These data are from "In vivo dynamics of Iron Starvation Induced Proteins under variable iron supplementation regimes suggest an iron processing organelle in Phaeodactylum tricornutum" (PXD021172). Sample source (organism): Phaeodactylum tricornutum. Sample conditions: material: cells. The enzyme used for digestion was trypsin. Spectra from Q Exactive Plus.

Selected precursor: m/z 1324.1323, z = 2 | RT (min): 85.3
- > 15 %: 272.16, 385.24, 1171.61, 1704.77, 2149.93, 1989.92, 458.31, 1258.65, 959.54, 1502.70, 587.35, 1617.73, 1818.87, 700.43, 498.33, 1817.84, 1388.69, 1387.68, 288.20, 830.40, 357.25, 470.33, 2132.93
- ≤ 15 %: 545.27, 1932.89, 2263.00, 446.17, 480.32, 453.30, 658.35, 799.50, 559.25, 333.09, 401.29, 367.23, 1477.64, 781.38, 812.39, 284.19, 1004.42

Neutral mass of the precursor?
The expression (m/z − 1.00728) × 2 evaluates to 2646.250 Da.

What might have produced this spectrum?
TGILIC(cam)GDLSDDESPDC(cam)VLEGILR
Match probability: 99%

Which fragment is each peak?
y2 at 288.20; y3 at 401.29; y4 at 458.31; y5 at 587.35; y6 at 700.43; y7 at 799.50; y8 at 959.54; y10 at 1171.61; y11 at 1258.65; y12 at 1387.68; y13 at 1502.70; y14 at 1617.73; y15 at 1704.77; y16 at 1817.84; y17 at 1932.89; y18 at 1989.92; y19 at 2149.93; y20 at 2263.00; b3 at 272.16; b4 at 385.24; b5 at 498.33; b6 at 658.35; b8 at 830.40; y19-NH3 at 2132.93; b4-H2O at 367.23; b5-H2O at 480.32; b8-H2O at 812.39; a4 at 357.25; a5 at 470.33; GIL internal at 284.19; C(cam)GD internal at 333.09; IC(cam)GD internal at 446.17; y12 M+1 at 1388.69

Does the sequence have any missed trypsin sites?
There are none.

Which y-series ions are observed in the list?
y2, y3, y4, y5, y6, y7, y8, y10, y11, y12, y13, y14, y15, y16, y17, y18, y19 and y20.

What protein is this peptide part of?
DUF305 domain-containing protein (PTTT1_LOCUS18377, A0A8J9T428), residues 122 to 145.